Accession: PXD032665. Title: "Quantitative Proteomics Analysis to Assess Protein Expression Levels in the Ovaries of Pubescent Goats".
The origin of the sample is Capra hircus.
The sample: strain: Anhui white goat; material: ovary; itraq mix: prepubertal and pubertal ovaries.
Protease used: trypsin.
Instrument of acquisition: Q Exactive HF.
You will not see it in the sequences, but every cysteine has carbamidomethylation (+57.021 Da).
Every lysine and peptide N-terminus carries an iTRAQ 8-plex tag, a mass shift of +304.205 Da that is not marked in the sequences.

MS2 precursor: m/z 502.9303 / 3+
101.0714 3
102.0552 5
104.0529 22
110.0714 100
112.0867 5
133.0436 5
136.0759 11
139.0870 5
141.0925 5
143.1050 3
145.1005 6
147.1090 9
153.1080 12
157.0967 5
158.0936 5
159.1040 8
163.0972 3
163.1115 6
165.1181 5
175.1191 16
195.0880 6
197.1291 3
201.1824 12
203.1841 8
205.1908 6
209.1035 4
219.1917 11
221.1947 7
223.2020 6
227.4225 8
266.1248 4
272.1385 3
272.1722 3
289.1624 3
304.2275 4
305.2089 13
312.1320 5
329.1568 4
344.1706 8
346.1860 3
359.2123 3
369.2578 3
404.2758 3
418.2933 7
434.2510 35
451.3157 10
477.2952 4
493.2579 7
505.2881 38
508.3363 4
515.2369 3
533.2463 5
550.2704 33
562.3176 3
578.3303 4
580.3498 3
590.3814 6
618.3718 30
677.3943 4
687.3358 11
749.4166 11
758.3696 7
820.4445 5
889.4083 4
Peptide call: EALMAHGFGNR
P(correct): 99%
Chemical formula: C58[13C]7H103N20[15N]O18S
Calculated monoisotopic mass: 1505.7716 Da
Cleavages seen: 10 of 10
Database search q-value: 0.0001
Residues whose order the peaks leave open: none
Fragment assignments: imm. E 102.06 | imm. M 104.05 | imm. H 110.07 | imm. R-NH3 112.09 | y1-NH3 158.09 | y1 175.12 | int. HG 195.09 | int. AH 209.10 | int. AHG 266.12 | y2-NH3 272.14 | y2 289.16 | y3-NH3 329.16 | y6++ 344.17 | y3 346.19 | b1 434.25 | a2 477.30 | y4 493.26 | b2 505.29 | y5-NH3 533.25 | y5 550.27 | a3 590.38 | b3 618.37 | y6 687.34 | b4 749.42 | y7 758.37 | b5 820.44 | y8 889.41